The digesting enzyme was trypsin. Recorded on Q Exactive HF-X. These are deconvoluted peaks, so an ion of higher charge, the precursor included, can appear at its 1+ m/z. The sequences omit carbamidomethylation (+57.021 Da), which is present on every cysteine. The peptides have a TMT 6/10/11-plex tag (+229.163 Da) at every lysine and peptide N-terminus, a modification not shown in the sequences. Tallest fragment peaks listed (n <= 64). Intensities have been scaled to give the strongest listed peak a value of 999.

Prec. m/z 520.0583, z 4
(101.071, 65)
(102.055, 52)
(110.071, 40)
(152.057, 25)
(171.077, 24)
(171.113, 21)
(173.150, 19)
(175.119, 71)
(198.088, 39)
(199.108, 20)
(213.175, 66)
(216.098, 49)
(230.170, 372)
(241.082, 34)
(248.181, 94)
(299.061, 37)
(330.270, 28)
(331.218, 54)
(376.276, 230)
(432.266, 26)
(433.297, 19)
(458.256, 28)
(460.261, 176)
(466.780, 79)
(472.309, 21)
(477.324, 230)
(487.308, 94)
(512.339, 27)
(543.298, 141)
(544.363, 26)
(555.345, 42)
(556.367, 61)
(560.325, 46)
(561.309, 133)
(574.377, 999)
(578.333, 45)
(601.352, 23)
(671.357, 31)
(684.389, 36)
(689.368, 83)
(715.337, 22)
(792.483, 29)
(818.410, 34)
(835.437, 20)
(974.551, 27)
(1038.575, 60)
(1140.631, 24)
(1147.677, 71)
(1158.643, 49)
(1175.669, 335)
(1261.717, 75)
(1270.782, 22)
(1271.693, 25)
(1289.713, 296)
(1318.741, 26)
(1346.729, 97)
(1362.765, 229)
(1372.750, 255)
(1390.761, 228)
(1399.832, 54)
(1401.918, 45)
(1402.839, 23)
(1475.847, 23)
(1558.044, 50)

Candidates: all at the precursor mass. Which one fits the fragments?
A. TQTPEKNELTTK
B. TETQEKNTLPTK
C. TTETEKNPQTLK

Chosen: B (TETQEKNTLPTK). Matching b and y ions: 4 for A, 11 for B and 4 for C.

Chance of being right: 0.99
Fragment ions:
- y3+, 574.377
- intact tag, 230.170
- b6+, 1175.669
- b7+, 1289.713
- b8-H2O+, 1372.750
- y1+, 376.276
- y2+, 477.324
- a8+, 1362.765
- b8+, 1390.761
- b2+, 460.261
- b3-H2O+, 543.298
- b3+, 561.309
- EK internal, 487.308
- b4+, 689.368
- a7+, 1261.717
- a6+, 1147.677
- imm Q, 101.071
- y3-H2O+, 556.367
- b1+, 331.218
- imm E, 102.055
- NT internal, 216.098
- b6-NH3+, 1158.643
- NT-H2O internal, 198.088
- b5+, 818.410
- b4-H2O+, 671.357
- a2+, 432.266
- b7-H2O+, 1271.693
- EKN internal, 601.352
- KN internal, 472.309
- PT-CO internal, 171.113
- PT internal, 199.108